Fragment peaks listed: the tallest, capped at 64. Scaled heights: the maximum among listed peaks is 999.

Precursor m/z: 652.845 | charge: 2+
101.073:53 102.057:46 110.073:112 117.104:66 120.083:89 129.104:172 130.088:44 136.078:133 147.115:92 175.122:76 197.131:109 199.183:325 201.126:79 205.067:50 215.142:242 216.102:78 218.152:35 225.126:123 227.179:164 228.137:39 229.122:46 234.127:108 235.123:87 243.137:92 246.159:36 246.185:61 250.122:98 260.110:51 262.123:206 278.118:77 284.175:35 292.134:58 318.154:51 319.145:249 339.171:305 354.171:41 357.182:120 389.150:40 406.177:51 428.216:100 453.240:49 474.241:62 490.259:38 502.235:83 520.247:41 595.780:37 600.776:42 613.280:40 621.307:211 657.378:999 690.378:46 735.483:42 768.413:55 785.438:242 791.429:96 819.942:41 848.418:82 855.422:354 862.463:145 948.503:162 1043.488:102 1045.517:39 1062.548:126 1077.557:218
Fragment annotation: y6 657.378; b3-H2O 339.171; y7 785.438; a2 215.142; y8 948.503; imm(Y) 136.078; y9 1062.548; b2-H2O 225.126; b3 357.182; b2 243.137; b4-H2O 502.235; y1 175.122; y7-NH3 768.413; imm(Q) 101.073; NYQ internal 406.177; a1 102.057; b4 520.247; y9-NH3 1045.517; y2 246.159
Putative peptide: ELNYQPNSLAR
Match confidence: confident
Bonds covered: 6 of 10
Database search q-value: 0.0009
Precursor neutral mass: 1303.675 Da
Order taken from the database: E1-L2, P6-L9
Another precursor seems to contribute: NFGMPHPEGYR/2 at m/z 652.81, with b2 262.123; b3 319.145; y5 621.307; y7 855.422; y9 1043.488

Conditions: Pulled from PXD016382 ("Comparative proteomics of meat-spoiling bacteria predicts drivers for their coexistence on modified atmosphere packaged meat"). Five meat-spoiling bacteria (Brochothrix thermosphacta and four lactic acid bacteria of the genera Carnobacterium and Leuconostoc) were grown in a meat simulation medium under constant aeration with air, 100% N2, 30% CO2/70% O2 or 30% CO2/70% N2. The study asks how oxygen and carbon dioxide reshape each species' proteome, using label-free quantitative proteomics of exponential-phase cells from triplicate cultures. Experimental condition: material: bacterial cells; medium: meat simulation medium; time: exponential growth phase. Protease used: trypsin. The fragmentation method was HCD, and the measurements were made on Q Exactive HF-X.